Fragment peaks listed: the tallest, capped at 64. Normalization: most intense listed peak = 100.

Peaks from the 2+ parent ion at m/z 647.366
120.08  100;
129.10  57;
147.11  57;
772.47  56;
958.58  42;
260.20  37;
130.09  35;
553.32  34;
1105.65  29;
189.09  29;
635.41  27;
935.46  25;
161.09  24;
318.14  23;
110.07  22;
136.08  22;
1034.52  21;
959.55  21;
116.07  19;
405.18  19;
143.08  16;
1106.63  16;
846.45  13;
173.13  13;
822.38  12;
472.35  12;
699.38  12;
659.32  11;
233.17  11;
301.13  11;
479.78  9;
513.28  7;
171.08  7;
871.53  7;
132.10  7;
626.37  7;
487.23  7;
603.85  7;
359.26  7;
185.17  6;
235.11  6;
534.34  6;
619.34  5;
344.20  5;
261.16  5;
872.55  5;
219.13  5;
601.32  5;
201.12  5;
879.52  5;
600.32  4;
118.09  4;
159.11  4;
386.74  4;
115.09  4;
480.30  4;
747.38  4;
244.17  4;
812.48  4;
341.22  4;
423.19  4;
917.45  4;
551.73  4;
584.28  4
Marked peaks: 147.11 [y1], 260.20 [y2], 359.26 [y3], 472.35 [y4], 635.41 [y5], 772.47 [y6], 386.74 [y6^2+], 958.58 [y8], 1105.65 [y9], 553.32 [y9^2+], 603.85 [y10^2+], 189.09 [b2], 423.19 [b4], 659.32 [b6], 822.38 [b7], 935.46 [b8], 1034.52 [b9], 129.10 [y1-H2O], 130.09 [y1-NH3], 171.08 [b2-H2O], 318.14 [b3-H2O], 405.18 [b4-H2O], 917.45 [b8-H2O], 161.09 [a2], 235.11 [internal-FS], 301.13 [internal-HY], 487.23 [internal-SVHY], 513.28 [internal-VHYL], 110.07 [imm(H)], 120.08 [imm(F)], 136.08 [imm(Y)]
Assignment: STFSVHYLVLK (prob. 0.99)
PTMs: none | Share of listed intensity explained: 75% | Backbone bonds with an ion: 10 of 10 | Protein's organism: Homo sapiens | Precursor neutral mass: 1292.717 Da | Residues the ladder does not order: none

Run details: The sample was taken from Homo sapiens. Conditions of this sample: strain: SUP-B15; material: cells; extract: HLA class I bound peptides (immunoprecipitation); method: Q Exactive. Fragmentation mode: HCD.